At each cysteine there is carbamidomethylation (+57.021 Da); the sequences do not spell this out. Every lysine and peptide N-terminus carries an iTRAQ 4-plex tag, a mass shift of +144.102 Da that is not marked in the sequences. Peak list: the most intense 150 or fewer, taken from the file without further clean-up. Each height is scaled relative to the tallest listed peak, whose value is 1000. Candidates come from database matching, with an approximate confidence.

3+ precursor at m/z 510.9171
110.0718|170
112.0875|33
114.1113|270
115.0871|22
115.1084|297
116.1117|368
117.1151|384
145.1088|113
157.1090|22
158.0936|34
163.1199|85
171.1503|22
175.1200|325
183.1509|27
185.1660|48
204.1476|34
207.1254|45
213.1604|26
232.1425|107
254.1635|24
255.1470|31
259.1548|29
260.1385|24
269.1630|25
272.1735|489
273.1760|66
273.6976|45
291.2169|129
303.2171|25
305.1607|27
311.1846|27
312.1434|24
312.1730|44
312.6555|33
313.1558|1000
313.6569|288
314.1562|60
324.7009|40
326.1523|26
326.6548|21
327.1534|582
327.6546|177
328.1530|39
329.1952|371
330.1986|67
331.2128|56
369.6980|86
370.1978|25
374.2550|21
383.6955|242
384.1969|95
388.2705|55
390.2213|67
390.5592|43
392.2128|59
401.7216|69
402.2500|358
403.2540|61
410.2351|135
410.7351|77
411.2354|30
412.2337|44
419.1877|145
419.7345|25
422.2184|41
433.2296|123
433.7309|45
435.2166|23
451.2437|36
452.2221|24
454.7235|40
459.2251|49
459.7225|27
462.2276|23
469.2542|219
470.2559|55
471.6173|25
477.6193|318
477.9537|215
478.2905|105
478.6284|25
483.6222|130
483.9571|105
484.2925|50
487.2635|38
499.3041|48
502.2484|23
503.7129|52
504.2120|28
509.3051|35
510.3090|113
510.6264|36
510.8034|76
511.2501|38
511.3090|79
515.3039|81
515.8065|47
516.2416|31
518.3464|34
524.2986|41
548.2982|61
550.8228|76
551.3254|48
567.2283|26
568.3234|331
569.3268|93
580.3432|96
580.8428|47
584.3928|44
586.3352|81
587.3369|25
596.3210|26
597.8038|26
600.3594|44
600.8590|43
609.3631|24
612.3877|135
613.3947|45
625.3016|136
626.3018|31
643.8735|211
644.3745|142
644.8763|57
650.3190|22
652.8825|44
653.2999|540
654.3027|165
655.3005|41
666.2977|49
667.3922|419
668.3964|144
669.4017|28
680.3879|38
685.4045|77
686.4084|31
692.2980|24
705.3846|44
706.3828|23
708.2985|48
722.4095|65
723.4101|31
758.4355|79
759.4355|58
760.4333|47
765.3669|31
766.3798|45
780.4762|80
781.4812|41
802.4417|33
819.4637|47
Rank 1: NCPHIVVGT(ph)PGR
How sure: 0.99
Mods: phosphorylation on T9; Elemental formula: C59[13C]3H104N20[15N]O20PS; Error: -0.1 ppm; Matched intensity: 47%; Bonds covered: 10 of 11; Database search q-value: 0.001
Annotation: [(327.15, "b4 2+"), (653.30, "b4"), (667.39, "y7-H3PO4"), (117.12, "tag reporter"), (329.20, "y3"), (116.11, "tag reporter"), (568.32, "y6-H3PO4"), (175.12, "y1"), (115.11, "tag reporter"), (114.11, "tag reporter"), (383.70, "b5 2+"), (469.25, "y5-H3PO4"), (327.65, "b4 2+ 13C"), (110.07, "imm. H"), (654.30, "b4 13C"), (419.19, "b2"), (668.40, "y7-H3PO4 13C"), (625.30, "a4"), (433.23, "b6 2+"), (145.11, "tag ion"), (232.14, "y2"), (384.20, "b5 2+ 13C"), (569.33, "y6-H3PO4 13C"), (780.48, "y8-H3PO4"), (330.20, "y3 13C"), (470.26, "y5-H3PO4 13C"), (666.30, "y6"), (185.17, "int. IV-CO"), (766.38, "b5"), (433.73, "b6 2+ 13C"), (412.23, "y4-H3PO4"), (312.17, "y3-NH3"), (655.30, "b4 13C2"), (781.48, "y8-H3PO4 13C"), (328.15, "b4 2+ 13C2"), (158.09, "y1-NH3"), (112.09, "imm. R-NH3"), (765.37, "y7"), (516.24, "b3"), (626.30, "a4 13C"), (259.15, "b1"), (669.40, "y7-H3PO4 13C2"), (311.18, "y3-H2O"), (567.23, "y5"), (213.16, "int. IV"), (157.11, "y1-H2O"), (650.32, "b10 2+")]

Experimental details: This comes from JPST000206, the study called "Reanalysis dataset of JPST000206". Species: Homo sapiens. The sample: strain: HCT116; material: cells; extract: IMAC phosphopeptide enrichment; itraq mix: metastatic clone (116, 117) and non-metastatic parent clone (114, 115). enzyme=trypsin. Instrument | LTQ Orbitrap Velos.